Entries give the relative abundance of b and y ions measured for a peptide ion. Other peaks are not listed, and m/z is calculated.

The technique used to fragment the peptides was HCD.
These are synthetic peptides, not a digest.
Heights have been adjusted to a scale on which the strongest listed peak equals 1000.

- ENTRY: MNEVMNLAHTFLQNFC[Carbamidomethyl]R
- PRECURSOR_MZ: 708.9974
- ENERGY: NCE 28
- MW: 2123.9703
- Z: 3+
mz,I,ion
826.395,1000,y13 2+
940.451,680,y15 2+
875.929,510,y14 2+
375.133,380,b3
246.091,330,b2
997.472,300,y16 2+
760.875,190,y12 2+
1085.520,170,y8
647.311,140,y10 2+
724.320,140,y5
837.404,140,y6
984.472,120,y7
611.793,110,y9 2+
175.119,100,y1
701.336,100,b12 2+
596.261,90,y4
1222.579,90,y9
703.854,80,y11 2+
474.202,50,b4
482.218,40,y3
//

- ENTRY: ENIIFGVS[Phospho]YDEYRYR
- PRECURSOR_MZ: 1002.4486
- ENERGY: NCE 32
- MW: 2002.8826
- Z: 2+
mz,I,ion
357.177,1000,b3
244.093,800,b2
767.822,590,y11 2+
1231.478,520,y8
1387.568,450,y10
1534.636,450,y11
824.364,410,y12 2+
786.389,330,y5
880.906,290,y13 2+
694.288,220,y10 2+
175.119,190,y1
470.261,180,b4
657.347,150,y4
1330.546,150,y9
338.182,140,y2
937.927,90,y14 2+
//

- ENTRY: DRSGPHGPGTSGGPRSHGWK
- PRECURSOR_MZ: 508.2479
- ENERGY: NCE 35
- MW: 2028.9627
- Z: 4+
mz,I,ion
325.654,1000,b6 2+
354.165,818,b7 2+
662.331,727,y13 2+
690.842,727,y14 2+
566.600,545,b18 3+
147.113,455,y1
416.189,364,b4
441.890,318,y13 3+
613.805,318,y12 2+
614.305,273,y5
650.300,273,b6
513.242,227,b5
547.593,227,b17 3+
849.396,182,b18 2+
333.192,136,y2
390.214,136,y3
628.626,136,b19 3+
707.322,136,b7
460.897,91,y14 3+
534.770,91,y10 2+
585.294,91,y11 2+
257.124,45,b5 2+
431.202,45,b9 2+
759.371,45,y15 2+
//

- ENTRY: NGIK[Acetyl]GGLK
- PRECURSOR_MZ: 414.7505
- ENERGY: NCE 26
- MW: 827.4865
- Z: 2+
mz,I,ion
544.345,1000,y5
374.240,410,y4
172.072,230,b2
714.451,210,y7
285.156,180,b3
657.429,180,y6
147.113,130,y1
357.729,90,y7 2+
272.676,80,y5 2+
317.218,70,y3
260.197,60,y2
329.218,60,y6 2+
455.261,20,b4
228.134,10,b4 2+
//

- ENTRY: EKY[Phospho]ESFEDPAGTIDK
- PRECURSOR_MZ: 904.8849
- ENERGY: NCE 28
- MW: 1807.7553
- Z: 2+
mz,I,ion
701.383,1000,y7
1108.387,210,b8
1179.553,210,y11
816.410,200,y8
945.452,200,y9
262.140,160,y2
1092.521,160,y10
1551.625,160,y13
1308.595,130,y12
501.174,110,b3
840.364,110,y14 2+
533.293,100,y5
375.224,60,y3
147.113,40,y1
476.271,40,y4
831.832,40,b14 2+
//

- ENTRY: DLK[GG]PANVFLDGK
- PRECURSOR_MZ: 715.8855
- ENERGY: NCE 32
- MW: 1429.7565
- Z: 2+
mz,I,ion
960.515,1000,y9
471.256,740,b3
601.830,210,y10 2+
579.314,160,y5
204.134,90,y2
432.245,90,y4
319.161,80,y3
678.382,50,y6
792.425,50,y7
863.462,50,y8
229.118,30,b2
1202.653,30,y10
147.113,20,y1
480.761,20,y9 2+
999.526,20,b8
//

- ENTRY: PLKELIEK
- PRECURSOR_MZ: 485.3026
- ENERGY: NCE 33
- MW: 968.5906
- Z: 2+
mz,I,ion
759.461,1000,y6
872.545,570,y7
147.113,510,y1
631.366,430,y5
276.155,270,y2
211.144,250,b2
502.324,240,y4
389.239,190,y3
468.282,180,b4
581.366,180,b5
694.450,130,b6
823.492,120,b7
339.239,100,b3
436.776,100,y7 2+
380.234,60,y6 2+
347.729,10,b6 2+
412.250,10,b7 2+
//

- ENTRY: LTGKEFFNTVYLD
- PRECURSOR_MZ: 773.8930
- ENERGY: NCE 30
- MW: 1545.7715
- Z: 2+
mz,I,ion
247.129,1000,y2
1137.594,858,b10
519.766,616,b9 2+
1038.526,444,b9
215.139,374,b2
410.192,374,y3
1300.657,323,b11
823.435,242,b7
676.366,232,b6
937.478,202,b8
529.298,172,b5
469.243,111,b8 2+
400.255,91,b4
569.301,81,b10 2+
134.045,40,y1
//

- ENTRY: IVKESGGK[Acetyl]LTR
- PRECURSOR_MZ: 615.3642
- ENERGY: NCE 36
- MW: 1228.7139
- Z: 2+
mz,I,ion
889.474,1000,y8
760.431,840,y7
1017.569,570,y9
509.288,430,y9 2+
673.399,210,y6
175.119,110,y1
470.297,90,b4
213.160,70,b2
558.822,70,y10 2+
1116.637,60,y10
616.378,50,y5
276.167,40,y2
389.251,30,y3
341.255,10,b3
//

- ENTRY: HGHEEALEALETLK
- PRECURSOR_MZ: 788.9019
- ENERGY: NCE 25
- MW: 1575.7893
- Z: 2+
mz,I,ion
691.862,1000,y12 2+
195.088,500,b2
720.372,500,y13 2+
1116.615,250,y10
//

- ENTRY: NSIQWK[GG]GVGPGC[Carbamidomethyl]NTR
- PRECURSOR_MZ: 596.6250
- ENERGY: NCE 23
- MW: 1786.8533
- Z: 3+
mz,I,ion
761.336,1000,y7
673.325,890,y11 2+
381.172,860,y7 2+
737.354,730,y12 2+
704.314,670,y6
793.896,670,y13 2+
352.661,640,y6 2+
580.285,480,y10 2+
315.166,370,b3
917.426,320,y9
202.082,310,b2
443.225,160,b4
459.217,160,y9 2+
607.262,160,y5
1027.532,160,b8
629.304,120,b5
928.464,90,b7
430.706,80,y8 2+
514.270,80,b8 2+
837.412,80,y14 2+
860.404,80,y8
871.442,80,b6
1084.553,80,b9
542.780,70,b9 2+
550.240,60,y4
436.225,40,b6 2+
1159.564,40,y10
175.119,30,y1
390.210,30,y3
464.735,30,b7 2+
276.167,20,y2
//

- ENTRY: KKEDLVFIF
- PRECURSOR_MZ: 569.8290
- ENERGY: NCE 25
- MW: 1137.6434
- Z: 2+
mz,I,ion
860.488,1000,b7
487.289,540,b8 2+
279.170,490,y2
713.419,370,b6
973.572,340,b8
166.086,320,y1
430.747,300,b7 2+
426.239,80,y3
614.351,80,b5
501.267,40,b4
386.240,20,b3
1010.556,20,y8
257.197,10,b2
525.307,10,y4
//